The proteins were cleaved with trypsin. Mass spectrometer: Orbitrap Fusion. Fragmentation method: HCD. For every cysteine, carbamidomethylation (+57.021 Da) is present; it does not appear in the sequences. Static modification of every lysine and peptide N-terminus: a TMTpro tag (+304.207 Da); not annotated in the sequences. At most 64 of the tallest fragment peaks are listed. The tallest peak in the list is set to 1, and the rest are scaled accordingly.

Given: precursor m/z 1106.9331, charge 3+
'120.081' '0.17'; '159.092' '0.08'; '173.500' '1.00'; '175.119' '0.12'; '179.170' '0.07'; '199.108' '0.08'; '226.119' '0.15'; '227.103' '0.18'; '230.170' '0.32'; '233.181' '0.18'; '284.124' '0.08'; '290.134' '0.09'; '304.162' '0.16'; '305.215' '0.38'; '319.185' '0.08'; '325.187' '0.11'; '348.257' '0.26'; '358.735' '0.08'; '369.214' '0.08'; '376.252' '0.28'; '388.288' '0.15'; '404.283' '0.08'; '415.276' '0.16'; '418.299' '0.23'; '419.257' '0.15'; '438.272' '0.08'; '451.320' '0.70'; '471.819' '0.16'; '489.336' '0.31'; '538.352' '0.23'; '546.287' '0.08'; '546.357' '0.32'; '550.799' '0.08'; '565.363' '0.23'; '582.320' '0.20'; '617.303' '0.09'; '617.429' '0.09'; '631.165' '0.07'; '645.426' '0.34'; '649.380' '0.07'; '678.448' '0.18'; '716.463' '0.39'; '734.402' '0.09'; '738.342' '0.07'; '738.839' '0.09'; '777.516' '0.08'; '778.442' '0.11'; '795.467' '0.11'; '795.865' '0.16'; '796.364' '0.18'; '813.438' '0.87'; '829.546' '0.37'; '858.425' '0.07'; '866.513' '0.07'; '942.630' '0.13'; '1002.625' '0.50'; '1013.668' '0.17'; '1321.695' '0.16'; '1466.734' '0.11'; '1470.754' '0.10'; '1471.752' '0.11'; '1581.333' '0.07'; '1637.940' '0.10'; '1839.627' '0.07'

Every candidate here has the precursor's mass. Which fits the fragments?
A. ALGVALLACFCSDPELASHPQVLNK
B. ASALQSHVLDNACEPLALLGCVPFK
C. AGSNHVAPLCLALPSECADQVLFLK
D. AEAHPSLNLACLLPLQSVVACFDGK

A, i.e. ALGVALLACFCSDPELASHPQVLNK.

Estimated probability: 99%
Ion assignments:
ion	m/z
y1	451.320
y2	565.363
y3	678.448
y4	777.516
y6	1002.625
y9++	649.380
b1	376.252
b2	489.336
b3	546.357
b4	645.426
b5	716.463
b6	829.546
b7	942.630
b8	1013.668
a1	348.257
a4	617.429
internal-PQV	325.187
internal-PQVL	438.272
imm(F)	120.081
intact tag	305.215